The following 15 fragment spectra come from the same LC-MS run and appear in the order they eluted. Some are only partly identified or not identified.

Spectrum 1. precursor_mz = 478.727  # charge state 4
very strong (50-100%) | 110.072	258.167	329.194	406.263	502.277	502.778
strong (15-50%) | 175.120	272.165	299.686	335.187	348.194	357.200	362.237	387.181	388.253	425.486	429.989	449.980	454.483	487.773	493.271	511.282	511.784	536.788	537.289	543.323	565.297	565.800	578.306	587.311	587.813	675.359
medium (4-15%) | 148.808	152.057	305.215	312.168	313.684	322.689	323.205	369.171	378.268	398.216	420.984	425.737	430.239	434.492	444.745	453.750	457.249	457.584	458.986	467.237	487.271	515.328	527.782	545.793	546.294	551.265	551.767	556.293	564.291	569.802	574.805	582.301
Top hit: (+304.21)-THTS(+79.97)PPRAPSS(+79.97)PGR
ID confidence: tentative
Alternatives: (+304.21)-THT(+79.97)SPPRAPSS(+79.97)PGR, tentative; (+304.21)-THTS(+79.97)PPRAPS(+79.97)SPGR, speculative
Localization is not certain.
Organism: Mus musculus
Assignments (best match): 175.120 (y1) | 329.194 (y3) | 551.265 (y10++) | 406.263 (b1) | 543.323 (b2) | 272.165 (b2++) | 322.689 (b3++) | 312.168 (y3-NH3) | 398.216 (y4-H3PO4) | 582.301 (y6-H3PO4) | 453.750 (y9-H3PO4++) | 502.277 (y10-H3PO4++) | 313.684 (b3-H2O++) | 357.200 (b4-H3PO4++) | 378.268 (a1) | 515.328 (a2) | 110.072 (H immonium) | 305.215 (intact tag) | 502.778 (y10-H3PO4++ isotope) | 551.767 (y10++ isotope)

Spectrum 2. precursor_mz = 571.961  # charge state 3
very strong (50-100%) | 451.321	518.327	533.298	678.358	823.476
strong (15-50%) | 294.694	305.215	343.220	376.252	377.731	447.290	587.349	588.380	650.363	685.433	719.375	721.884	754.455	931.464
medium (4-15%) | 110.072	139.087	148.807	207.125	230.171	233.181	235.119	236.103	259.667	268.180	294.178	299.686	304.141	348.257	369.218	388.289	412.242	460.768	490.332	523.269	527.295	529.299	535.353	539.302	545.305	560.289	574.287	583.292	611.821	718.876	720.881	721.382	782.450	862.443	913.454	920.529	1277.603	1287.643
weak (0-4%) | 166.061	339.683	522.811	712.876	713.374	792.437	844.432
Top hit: (+304.21)-AAAC(+57.02)PSS(+79.97)PHK(+304.21)
ID confidence: firm
Alternatives: none
Mods: a TMTpro tag on the N-terminus, carbamidomethylation on C4, phosphorylation on S7 and a TMTpro tag on K10; Cleavages seen: 8 of 9; Organism: Mus musculus
Assignments: 451.321 (y1) | 588.380 (y2) | 294.694 (y2++) | 685.433 (y3) | 343.220 (y3++) | 376.252 (b1) | 447.290 (b2) | 518.327 (b3) | 678.358 (b4) | 862.443 (b6) | 754.455 (y4-H3PO4) | 377.731 (y4-H3PO4++) | 844.432 (b6-H2O) | 931.464 (b7-H3PO4) | 583.292 (b9-H3PO4++) | 348.257 (a1) | 490.332 (a3) | 650.363 (a4) | 539.302 (precursor-H3PO4+++) | 207.125 (internal PH-CO) | 235.119 (internal PH) | 110.072 (H immonium) | 305.215 (intact tag)

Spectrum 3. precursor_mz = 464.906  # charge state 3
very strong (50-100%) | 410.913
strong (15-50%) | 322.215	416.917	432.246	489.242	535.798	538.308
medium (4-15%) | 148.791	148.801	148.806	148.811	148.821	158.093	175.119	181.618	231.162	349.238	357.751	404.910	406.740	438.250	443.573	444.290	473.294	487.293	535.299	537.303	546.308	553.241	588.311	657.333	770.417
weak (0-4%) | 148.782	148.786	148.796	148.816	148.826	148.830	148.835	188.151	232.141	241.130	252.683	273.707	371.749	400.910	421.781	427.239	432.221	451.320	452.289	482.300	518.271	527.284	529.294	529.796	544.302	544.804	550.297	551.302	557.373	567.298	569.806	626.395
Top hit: (+304.21)-RLS(+79.97)VGSSM(+15.99)R
ID confidence: good
Alternatives: none
Mods: a TMTpro tag on the N-terminus, phosphorylation on S3 and oxidation on M8; Cleavages seen: 3 of 8; Organism: Mus musculus
Assignments: 175.119 (y1) | 553.241 (y5) | 231.162 (b1++) | 158.093 (y1-NH3) | 432.221 (y4-CH4SO) | 489.242 (y5-CH4SO) | 588.311 (y6-CH4SO) | 557.373 (b2-NH3) | 322.215 (b3-H3PO4++) | 371.749 (b4-H3PO4++) | 487.293 (b7-H3PO4++) | 527.284 (b7-H2O++) | 432.246 (precursor-H3PO4+++) | 443.573 (precursor-CH4SO+++)

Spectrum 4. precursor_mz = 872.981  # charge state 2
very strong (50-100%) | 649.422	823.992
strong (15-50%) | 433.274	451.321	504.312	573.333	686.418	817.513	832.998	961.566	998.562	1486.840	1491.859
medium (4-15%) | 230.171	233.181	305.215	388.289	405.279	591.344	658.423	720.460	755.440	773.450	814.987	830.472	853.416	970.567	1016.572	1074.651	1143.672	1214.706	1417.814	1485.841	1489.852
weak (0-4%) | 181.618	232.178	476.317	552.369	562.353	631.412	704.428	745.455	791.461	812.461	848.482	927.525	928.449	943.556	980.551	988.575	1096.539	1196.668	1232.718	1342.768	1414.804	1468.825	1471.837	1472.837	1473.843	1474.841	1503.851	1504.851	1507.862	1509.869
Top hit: (+304.21)-QAS(+79.97)ISGPAPTK(+304.21)
ID confidence: good
Alternatives: none
Mods: a TMTpro tag on the N-terminus, phosphorylation on S3 and a TMTpro tag on K11; Cleavages seen: 9 of 10; Organism: Mus musculus
Assignments: 451.321 (y1) | 552.369 (y2) | 649.422 (y3) | 720.460 (y4) | 817.513 (y5) | 961.566 (y7) | 1074.651 (y8) | 433.274 (b1) | 504.312 (b2) | 928.449 (b6) | 1096.539 (b8) | 631.412 (y3-H2O) | 943.556 (y7-H2O) | 1143.672 (y9-H3PO4) | 1214.706 (y10-H3PO4) | 573.333 (b3-H3PO4) | 686.418 (b4-H3PO4) | 773.450 (b5-H3PO4) | 853.416 (b5-H2O) | 830.472 (b6-H3PO4) | 927.525 (b7-H3PO4) | 998.562 (b8-H3PO4) | 1196.668 (b10-H3PO4) | 405.279 (a1) | 476.317 (a2) | 823.992 (precursor-H3PO4++) | 305.215 (intact tag)

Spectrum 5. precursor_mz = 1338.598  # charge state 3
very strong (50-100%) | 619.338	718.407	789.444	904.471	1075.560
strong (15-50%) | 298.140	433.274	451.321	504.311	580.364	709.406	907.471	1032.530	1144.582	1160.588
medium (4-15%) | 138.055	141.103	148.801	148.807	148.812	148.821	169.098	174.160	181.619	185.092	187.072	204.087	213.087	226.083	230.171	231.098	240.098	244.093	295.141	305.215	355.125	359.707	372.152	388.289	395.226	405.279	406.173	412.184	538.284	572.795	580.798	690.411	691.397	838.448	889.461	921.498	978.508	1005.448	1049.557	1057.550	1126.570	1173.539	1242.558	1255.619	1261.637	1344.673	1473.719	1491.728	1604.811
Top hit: (+304.21)-QADVADQQTTELPAENGETENQS(+79.97)PAS(+79.97)EEEK(+304.21)
ID confidence: firm
Alternatives: none
Mods: a TMTpro tag on the N-terminus, phosphorylation on S23, phosphorylation on S26 and a TMTpro tag on K30; Cleavages seen: 17 of 29; Organism: Mus musculus
Assignments: 451.321 (y1) | 580.364 (y2) | 709.406 (y3) | 838.448 (y4) | 1005.448 (y5) | 1173.539 (y7) | 433.274 (b1) | 504.311 (b2) | 619.338 (b3) | 718.407 (b4) | 789.444 (b5) | 904.471 (b6) | 1032.530 (b7) | 1160.588 (b8) | 1261.637 (b9) | 1491.728 (b11) | 1604.811 (b12) | 691.397 (y3-H2O) | 907.471 (y5-H3PO4) | 978.508 (y6-H3PO4) | 1075.560 (y7-H3PO4) | 538.284 (y7-H3PO4++) | 1242.558 (y8-H3PO4) | 1344.673 (b10-H2O) | 1473.719 (b11-H2O) | 405.279 (a1) | 690.411 (a4) | 141.103 (internal PA-CO) | 169.098 (internal PA) | 187.072 (internal AD) | 213.087 (internal TE-H2O) | 231.098 (internal TE) | 244.093 (internal DQ) | 298.140 (internal PAE) | 372.152 (internal DQQ) | 412.184 (internal PAEN) | 305.215 (intact tag)

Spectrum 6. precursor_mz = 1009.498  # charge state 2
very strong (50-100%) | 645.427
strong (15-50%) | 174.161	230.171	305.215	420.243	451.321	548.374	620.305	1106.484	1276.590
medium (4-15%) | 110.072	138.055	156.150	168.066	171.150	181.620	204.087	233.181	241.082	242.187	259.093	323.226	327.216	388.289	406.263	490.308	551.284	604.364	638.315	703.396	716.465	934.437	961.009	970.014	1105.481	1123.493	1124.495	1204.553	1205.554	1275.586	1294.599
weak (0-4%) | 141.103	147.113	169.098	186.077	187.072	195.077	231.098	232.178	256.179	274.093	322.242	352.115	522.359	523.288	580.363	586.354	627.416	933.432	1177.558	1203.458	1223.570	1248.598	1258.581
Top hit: (+304.21)-DMSPS(+79.97)EGDVAPPK(+304.21)
ID confidence: fair
Alternatives: (+304.21)-DMS(+79.97)PSEGDVAPPK(+304.21), speculative
Localization is not certain.
Organism: Mus musculus
Assignments (best match): 451.321 (y1) | 548.374 (y2) | 645.427 (y3) | 716.465 (y4) | 420.243 (b1) | 551.284 (b2) | 638.315 (b3) | 1203.458 (b8) | 627.416 (y3-H2O) | 620.305 (b3-H2O) | 933.432 (b6-H3PO4) | 1105.481 (b8-H3PO4) | 1204.553 (b9-H3PO4) | 1275.586 (b10-H3PO4) | 523.288 (a2) | 141.103 (internal AP-CO) | 169.098 (internal AP) | 187.072 (internal EG) | 305.215 (intact tag) | 1106.484 (b8-H3PO4 isotope)

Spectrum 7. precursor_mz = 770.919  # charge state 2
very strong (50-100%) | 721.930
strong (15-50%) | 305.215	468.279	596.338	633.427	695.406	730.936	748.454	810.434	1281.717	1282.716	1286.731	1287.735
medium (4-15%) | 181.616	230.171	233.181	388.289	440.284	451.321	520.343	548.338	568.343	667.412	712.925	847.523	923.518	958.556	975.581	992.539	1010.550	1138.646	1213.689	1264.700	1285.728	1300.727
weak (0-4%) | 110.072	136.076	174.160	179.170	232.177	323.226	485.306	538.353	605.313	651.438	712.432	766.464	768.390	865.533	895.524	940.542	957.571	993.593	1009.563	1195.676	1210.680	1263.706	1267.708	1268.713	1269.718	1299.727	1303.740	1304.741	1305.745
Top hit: (+304.21)-YQVDLS(+79.97)K(+304.21)
ID confidence: firm
Alternatives: none
Mods: a TMTpro tag on the N-terminus, phosphorylation on S6 and a TMTpro tag on K7; Cleavages seen: 6 of 6; Organism: Mus musculus
Assignments: 451.321 (y1) | 468.279 (b1) | 596.338 (b2) | 695.406 (b3) | 810.434 (b4) | 923.518 (b5) | 520.343 (y2-H3PO4) | 633.427 (y3-H3PO4) | 748.454 (y4-H3PO4) | 847.523 (y5-H3PO4) | 975.581 (y6-H3PO4) | 992.539 (b6-H3PO4) | 440.284 (a1) | 568.343 (a2) | 667.412 (a3) | 895.524 (a5) | 721.930 (precursor-H3PO4++) | 136.076 (Y immonium) | 305.215 (intact tag)

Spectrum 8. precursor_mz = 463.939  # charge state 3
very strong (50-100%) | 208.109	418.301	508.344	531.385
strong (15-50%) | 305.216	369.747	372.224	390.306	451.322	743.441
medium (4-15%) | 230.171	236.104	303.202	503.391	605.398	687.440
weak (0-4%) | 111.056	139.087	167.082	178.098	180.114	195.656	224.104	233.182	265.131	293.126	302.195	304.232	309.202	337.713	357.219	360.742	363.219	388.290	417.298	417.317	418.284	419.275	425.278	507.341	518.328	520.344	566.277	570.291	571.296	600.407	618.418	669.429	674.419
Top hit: (+304.21)-LLSS(+79.97)PGK(+304.21)
ID confidence: firm
Alternatives: none
Mods: a TMTpro tag on the N-terminus, phosphorylation on S4 and a TMTpro tag on K7; Cleavages seen: 6 of 6; Organism: Mus musculus
Assignments: 451.322 (y1) | 508.344 (y2) | 605.398 (y3) | 303.202 (y3++) | 418.301 (b1) | 531.385 (b2) | 618.418 (b3) | 674.419 (y4-H3PO4) | 337.713 (y4-H3PO4++) | 600.407 (b3-H2O) | 687.440 (b4-H3PO4) | 390.306 (a1) | 503.391 (a2) | 305.216 (intact tag)

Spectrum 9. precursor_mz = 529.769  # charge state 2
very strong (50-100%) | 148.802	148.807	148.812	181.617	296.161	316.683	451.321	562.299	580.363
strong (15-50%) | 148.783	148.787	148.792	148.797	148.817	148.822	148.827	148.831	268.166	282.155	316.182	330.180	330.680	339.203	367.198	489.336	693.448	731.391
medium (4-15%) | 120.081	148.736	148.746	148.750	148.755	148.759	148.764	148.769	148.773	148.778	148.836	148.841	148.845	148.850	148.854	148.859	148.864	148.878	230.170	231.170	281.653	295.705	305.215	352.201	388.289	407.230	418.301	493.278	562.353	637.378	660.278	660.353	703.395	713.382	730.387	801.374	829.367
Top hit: (+304.21)-GMS(+79.97)PAVL
ID confidence: good
Alternatives: none
Mods: a TMTpro tag on the N-terminus and phosphorylation on S3; Cleavages seen: 3 of 6; Organism: Mus musculus
Assignments: 231.170 (y2) | 493.278 (b2) | 660.278 (b3) | 562.299 (b3-H3PO4) | 730.387 (b5-H3PO4) | 305.215 (intact tag)

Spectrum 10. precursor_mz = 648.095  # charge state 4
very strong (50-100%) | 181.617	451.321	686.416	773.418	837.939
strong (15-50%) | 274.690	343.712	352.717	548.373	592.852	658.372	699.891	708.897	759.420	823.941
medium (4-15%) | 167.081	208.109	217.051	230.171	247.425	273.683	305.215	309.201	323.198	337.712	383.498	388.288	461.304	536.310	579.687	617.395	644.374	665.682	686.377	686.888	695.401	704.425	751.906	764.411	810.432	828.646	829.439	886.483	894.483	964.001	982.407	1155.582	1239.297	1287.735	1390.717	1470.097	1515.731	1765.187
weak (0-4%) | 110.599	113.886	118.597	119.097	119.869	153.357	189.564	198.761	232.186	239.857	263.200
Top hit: (+304.21)-SERPPTVLMTEELSS(+79.97)PK(+304.21)
ID confidence: firm
Alternatives: none
Mods: a TMTpro tag on the N-terminus, phosphorylation on S15 and a TMTpro tag on K17; Cleavages seen: 9 of 16; Organism: Mus musculus
Assignments: 451.321 (y1) | 548.373 (y2) | 274.690 (y2++) | 536.310 (b7++) | 592.852 (b8++) | 658.372 (b9++) | 708.897 (b10++) | 773.418 (b11++) | 837.939 (b12++) | 894.483 (b13++) | 617.395 (y3-H3PO4) | 309.201 (y3-H3PO4++) | 704.425 (y4-H3PO4) | 352.717 (y4-H3PO4++) | 699.891 (b10-H2O++) | 764.411 (b11-H2O++) | 305.215 (intact tag)

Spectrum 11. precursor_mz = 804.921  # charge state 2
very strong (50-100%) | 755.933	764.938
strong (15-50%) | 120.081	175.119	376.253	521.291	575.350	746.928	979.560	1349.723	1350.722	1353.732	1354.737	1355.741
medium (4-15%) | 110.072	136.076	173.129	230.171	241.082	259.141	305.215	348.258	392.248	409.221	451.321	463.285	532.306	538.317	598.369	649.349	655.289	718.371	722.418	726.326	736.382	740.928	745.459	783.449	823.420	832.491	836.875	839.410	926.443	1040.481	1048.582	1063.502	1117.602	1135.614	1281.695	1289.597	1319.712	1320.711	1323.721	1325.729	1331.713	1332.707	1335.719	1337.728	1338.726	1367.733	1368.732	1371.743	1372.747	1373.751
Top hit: (+304.21)-ASS(+79.97)FSGISVLTR
ID confidence: firm
Alternatives: none
Mods: a TMTpro tag on the N-terminus and phosphorylation on S3; Cleavages seen: 7 of 11; Organism: Mus musculus
Assignments: 175.119 (y1) | 575.350 (y5) | 745.459 (y7) | 832.491 (y8) | 979.560 (y9) | 376.253 (b1) | 463.285 (b2) | 259.141 (y2-NH3) | 1048.582 (y10-H3PO4) | 1135.614 (y11-H3PO4) | 532.306 (b3-H3PO4) | 348.258 (a1) | 755.933 (precursor-H3PO4++) | 120.081 (F immonium) | 305.215 (intact tag)

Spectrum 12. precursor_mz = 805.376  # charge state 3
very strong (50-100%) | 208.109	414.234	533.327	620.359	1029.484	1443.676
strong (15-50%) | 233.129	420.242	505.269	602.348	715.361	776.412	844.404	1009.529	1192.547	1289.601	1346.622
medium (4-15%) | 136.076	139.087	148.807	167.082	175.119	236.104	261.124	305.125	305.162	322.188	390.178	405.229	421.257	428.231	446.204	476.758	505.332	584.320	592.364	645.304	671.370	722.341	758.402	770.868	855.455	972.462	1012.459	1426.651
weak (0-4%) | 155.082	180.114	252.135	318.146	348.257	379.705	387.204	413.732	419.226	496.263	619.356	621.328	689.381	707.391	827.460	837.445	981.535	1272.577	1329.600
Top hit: (+304.21)-DLSSS(+79.97)PPGPYGQEMYVFR
ID confidence: firm
Alternatives: none
Mods: a TMTpro tag on the N-terminus and phosphorylation on S5; Cleavages seen: 17 of 17; Organism: Mus musculus
Assignments: 175.119 (y1) | 322.188 (y2) | 421.257 (y3) | 584.320 (y4) | 715.361 (y5) | 844.404 (y6) | 972.462 (y7) | 1029.484 (y8) | 1192.547 (y9) | 1289.601 (y10) | 645.304 (y10++) | 1346.622 (y11) | 1443.676 (y12) | 722.341 (y12++) | 770.868 (y13++) | 420.242 (b1) | 533.327 (b2) | 620.359 (b3) | 707.391 (b4) | 305.162 (y2-NH3) | 1012.459 (y8-NH3) | 1272.577 (y10-NH3) | 1329.600 (y11-NH3) | 1426.651 (y12-NH3) | 602.348 (b3-H2O) | 689.381 (b4-H2O) | 776.412 (b5-H3PO4) | 505.332 (a2) | 592.364 (a3) | 155.082 (internal PG) | 233.129 (internal PY-CO) | 252.135 (internal PPG) | 261.124 (internal PY) | 318.146 (internal GPY) | 446.204 (internal PYGQ) | 136.076 (Y immonium)

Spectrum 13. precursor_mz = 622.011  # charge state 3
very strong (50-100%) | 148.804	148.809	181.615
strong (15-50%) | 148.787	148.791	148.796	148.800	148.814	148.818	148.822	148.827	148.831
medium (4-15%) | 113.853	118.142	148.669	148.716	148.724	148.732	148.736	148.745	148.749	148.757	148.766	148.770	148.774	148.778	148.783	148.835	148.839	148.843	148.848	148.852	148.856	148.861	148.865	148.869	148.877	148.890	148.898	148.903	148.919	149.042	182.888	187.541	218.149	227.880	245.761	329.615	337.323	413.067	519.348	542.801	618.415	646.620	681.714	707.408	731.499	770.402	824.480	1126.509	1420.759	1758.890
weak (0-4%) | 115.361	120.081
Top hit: (+304.21)-TLVLVS(+79.97)PGDM(+15.99)K(+304.21)
ID confidence: good
Alternatives: none
Mods: a TMTpro tag on the N-terminus, phosphorylation on S6, oxidation on M10 and a TMTpro tag on K11; Cleavages seen: 4 of 10; Organism: Mus musculus
Assignments: 770.402 (y4) | 519.348 (b2) | 618.415 (b3) | 731.499 (b4)

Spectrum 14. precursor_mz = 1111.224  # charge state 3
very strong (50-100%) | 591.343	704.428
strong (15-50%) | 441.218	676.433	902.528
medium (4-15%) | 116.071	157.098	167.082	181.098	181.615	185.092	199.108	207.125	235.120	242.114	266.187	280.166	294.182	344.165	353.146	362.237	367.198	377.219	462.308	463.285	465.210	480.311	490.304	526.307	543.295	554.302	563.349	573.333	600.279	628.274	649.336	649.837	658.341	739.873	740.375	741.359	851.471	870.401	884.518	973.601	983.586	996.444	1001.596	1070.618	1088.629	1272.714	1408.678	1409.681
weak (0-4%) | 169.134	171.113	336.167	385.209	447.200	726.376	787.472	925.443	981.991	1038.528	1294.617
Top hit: (+304.21)-GTQLPTVSPSPPVM(+15.99)IPTVPHTEYIEGS(+79.97)P
ID confidence: good
Alternatives: none
Mods: a TMTpro tag on the N-terminus, oxidation on M14 and phosphorylation on S27; Cleavages seen: 9 of 27; Organism: Mus musculus
Assignments: 116.071 (y1) | 362.237 (b1) | 463.285 (b2) | 591.343 (b3) | 704.428 (b4) | 902.528 (b6) | 1001.596 (b7) | 1088.629 (b8) | 1272.714 (b10) | 185.092 (y2-H3PO4) | 242.114 (y3-H3PO4) | 1408.678 (y13-H3PO4) | 573.333 (b3-H2O) | 884.518 (b6-H2O) | 983.586 (b7-H2O) | 1070.618 (b8-H2O) | 563.349 (a3) | 676.433 (a4) | 973.601 (a7) | 171.113 (internal PT-CO) | 181.098 (internal PT-H2O) | 199.108 (internal PT) | 207.125 (internal PH-CO) | 235.120 (internal PH) | 294.182 (internal PPV) | 336.167 (internal PHT) | 344.165 (internal PVM(+15.99)) | 385.209 (internal PTVS) | 441.218 (internal PPVM(+15.99)) | 465.210 (internal PHTE) | 554.302 (internal PPVM(+15.99)I) | 628.274 (internal PHTEY) | 741.359 (internal PHTEYI) | 1409.681 (y13-H3PO4 isotope)

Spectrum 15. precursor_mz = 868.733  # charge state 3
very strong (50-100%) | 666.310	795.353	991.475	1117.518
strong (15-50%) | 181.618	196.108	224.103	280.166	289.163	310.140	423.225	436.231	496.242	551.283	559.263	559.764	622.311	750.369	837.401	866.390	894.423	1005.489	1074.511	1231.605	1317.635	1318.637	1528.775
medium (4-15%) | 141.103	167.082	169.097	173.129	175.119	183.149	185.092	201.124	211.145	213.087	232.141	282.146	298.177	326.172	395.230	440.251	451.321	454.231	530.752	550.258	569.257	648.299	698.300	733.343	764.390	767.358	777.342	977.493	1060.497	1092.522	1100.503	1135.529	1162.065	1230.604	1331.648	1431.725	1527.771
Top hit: (+42.01)-AAPPDLQDEPLSLGS(+79.97)PGSQWFGGR
ID confidence: firm
Alternatives: none
Mods: acetylation on the N-terminus and phosphorylation on S15; Cleavages seen: 11 of 23; Organism: Mus musculus
Assignments: 175.119 (y1) | 232.141 (y2) | 289.163 (y3) | 436.231 (y4) | 622.311 (y5) | 750.369 (y6) | 837.401 (y7) | 894.423 (y8) | 991.475 (y9) | 496.242 (y9++) | 185.092 (b2) | 282.146 (b3) | 733.343 (y6-NH3) | 1060.497 (y10-H3PO4) | 530.752 (y10-H3PO4++) | 1117.518 (y11-H3PO4) | 559.263 (y11-H3PO4++) | 1230.604 (y12-H3PO4) | 1317.635 (y13-H3PO4) | 1527.771 (y15-H3PO4) | 764.390 (y15-H3PO4++) | 167.082 (b2-H2O) | 141.103 (internal AP-CO) | 169.097 (internal AP) | 173.129 (internal LS-CO) | 183.149 (internal PL-CO) | 201.124 (internal LS) | 211.145 (internal PL) | 213.087 (internal PD) | 280.166 (internal PLS-H2O) | 298.177 (internal PLS) | 310.140 (internal PPD) | 326.172 (internal PDL) | 423.225 (internal PPDL) | 454.231 (internal PDLQ) | 551.283 (internal PPDLQ) | 569.257 (internal PDLQD) | 666.310 (internal PPDLQD) | 698.300 (internal PDLQDE) | 559.764 (y11-H3PO4++ isotope) | 1231.605 (y12-H3PO4 isotope) | 1318.637 (y13-H3PO4 isotope)

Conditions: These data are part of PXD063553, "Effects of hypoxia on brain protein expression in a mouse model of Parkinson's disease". Sampled organism(s): Mus musculus. Conditions of this sample: strain: C57BL/6J; material: substantia nigra; extract: phosphopeptide enrichment (Fe-NTA); method: TMTpro multiplex, Orbitrap LC-MS/MS; mixed conditions: alpha-synuclein monomer or preformed fibril injection, normoxia (21% oxygen) or hypoxia (11% oxygen). Digestion was done with trypsin. The fragmentation method was HCD.